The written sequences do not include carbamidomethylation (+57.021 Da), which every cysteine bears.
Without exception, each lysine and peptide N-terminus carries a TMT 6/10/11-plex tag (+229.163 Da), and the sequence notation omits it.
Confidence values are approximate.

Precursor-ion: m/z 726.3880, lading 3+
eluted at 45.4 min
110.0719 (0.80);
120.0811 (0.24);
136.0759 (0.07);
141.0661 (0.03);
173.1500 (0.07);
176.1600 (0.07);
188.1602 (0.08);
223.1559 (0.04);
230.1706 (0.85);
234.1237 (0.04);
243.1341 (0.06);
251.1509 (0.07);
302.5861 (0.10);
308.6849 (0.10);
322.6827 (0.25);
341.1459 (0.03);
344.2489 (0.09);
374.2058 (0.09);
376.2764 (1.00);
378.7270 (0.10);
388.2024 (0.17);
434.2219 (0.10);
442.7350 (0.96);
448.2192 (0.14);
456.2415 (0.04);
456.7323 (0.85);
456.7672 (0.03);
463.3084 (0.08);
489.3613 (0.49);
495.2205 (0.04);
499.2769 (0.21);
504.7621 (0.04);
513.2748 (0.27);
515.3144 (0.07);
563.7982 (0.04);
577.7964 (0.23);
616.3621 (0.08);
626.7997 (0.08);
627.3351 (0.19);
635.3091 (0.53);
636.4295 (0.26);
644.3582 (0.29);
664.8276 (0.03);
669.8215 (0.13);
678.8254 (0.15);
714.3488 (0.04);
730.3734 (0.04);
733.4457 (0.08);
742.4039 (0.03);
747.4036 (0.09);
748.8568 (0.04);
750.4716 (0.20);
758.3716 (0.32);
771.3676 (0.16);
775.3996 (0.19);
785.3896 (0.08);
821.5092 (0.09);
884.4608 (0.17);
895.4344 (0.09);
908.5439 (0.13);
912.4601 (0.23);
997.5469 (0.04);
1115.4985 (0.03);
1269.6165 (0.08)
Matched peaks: imm H (110.0719); imm F (120.0811); HL-CO internal (223.1559); cleaved tag (230.1706); LE internal (243.1341); HL internal (251.1509); b3++ (322.6827); y1 (376.2764); b4++ (388.2024); b5-NH3++ (448.2192); b5++ (456.7323); y2 (489.3613); HLED internal (495.2205); b6-NH3++ (504.7621); b6++ (513.2748); b2 (515.3144); b7++ (577.7964); a3 (616.3621); b8-NH3++ (626.7997); b3-NH3 (627.3351); b8++ (635.3091); y3 (636.4295); b3 (644.3582); b9-H2O++ (669.8215); b9++ (678.8254); b10++ (714.3488); y4-NH3 (733.4457); a4 (747.4036); y4 (750.4716); b4-NH3 (758.3716); b11++ (771.3676); b4 (775.3996); y5 (821.5092); a5 (884.4608); b5-NH3 (895.4344); y6 (908.5439); b5 (912.4601); b8 (1269.6165)
Sequence: REEMHLEDSANFIK
Match confidence: 99%
Modified residues: only the fixed ones | Calculated monoisotopic mass: 2176.1352 Da | Error: +3.2 ppm | Share of listed intensity explained: 78% | Bond coverage: 12 of 13 | Protein: Sarcoplasmic/endoplasmic reticulum calcium ATPase 2 (Atp2a2, O55143) | Organism: Mus musculus | Neutral mass: 2176.142 Da | Order not shown by the fragments: R1-E2

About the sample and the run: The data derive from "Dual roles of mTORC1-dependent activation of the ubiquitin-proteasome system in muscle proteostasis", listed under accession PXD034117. Organism(s): Mus musculus. The sample: material: skeletal muscle. Peptides were generated by digestion with trypsin. Data were collected on Q Exactive HF.